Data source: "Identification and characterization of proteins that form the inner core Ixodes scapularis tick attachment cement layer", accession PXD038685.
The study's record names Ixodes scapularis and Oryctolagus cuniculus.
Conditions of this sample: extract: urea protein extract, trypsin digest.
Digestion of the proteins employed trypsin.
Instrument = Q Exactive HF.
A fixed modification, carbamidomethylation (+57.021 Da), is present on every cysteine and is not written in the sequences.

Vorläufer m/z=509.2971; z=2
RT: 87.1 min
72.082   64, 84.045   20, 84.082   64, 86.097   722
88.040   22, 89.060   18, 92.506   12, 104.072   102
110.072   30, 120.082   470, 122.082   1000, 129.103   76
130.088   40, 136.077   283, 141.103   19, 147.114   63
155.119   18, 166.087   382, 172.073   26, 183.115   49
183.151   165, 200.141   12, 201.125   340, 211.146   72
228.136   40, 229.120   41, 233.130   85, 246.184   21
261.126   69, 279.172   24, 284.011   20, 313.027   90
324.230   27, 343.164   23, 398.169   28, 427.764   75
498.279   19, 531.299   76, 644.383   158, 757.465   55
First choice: YPILGPMVK [high]
PTMs: none
Formula: C49H80N10O11S
Calculated monoisotopic mass: 1016.5729 Da
Mass error: +6.6 ppm
Bonds covered: 6 of 8
Observed mass: 1016.580 Da
Residues whose order the peaks leave open: G5-M7
Assigned peaks: 147.114 [y1] | 246.184 [y2] | 531.299 [y5] | 644.383 [y6] | 757.465 [y7] | 427.764 [y8²⁺] | 261.126 [b2] | 129.103 [y1-H2O] | 130.088 [y1-NH3] | 233.130 [a2] | 324.230 [internal PIL] | 72.082 [imm. V] | 84.082 [imm. K-NH3] | 86.097 [imm. L/I] | 136.077 [imm. Y]